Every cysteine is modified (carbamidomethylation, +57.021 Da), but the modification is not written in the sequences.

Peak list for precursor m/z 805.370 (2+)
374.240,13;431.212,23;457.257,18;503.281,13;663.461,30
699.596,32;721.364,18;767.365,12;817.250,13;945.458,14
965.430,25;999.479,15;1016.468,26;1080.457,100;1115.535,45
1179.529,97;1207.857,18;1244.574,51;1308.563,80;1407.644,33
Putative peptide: TTVEVDDEAM(ox)ELNK (0.99)
Monoisotopic mass: 1608.7189 Da | Share of listed intensity explained: 67% | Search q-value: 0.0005 | Neutral mass: 1608.725 Da | Peptide ends: one end was not made by the enzyme
Annotated peaks: 374.24 is y3, 503.28 is y4, 721.36 is y6, 965.43 is y8, 1080.46 is y9, 1179.53 is y10, 1308.56 is y11, 1407.64 is y12, 431.21 is b4, 1244.57 is y11-CH4SO

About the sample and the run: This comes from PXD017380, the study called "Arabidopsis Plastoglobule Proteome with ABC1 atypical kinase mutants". The biological source of the sample is Arabidopsis thaliana. The proteins had been digested by trypsin. The instrument was Q Exactive.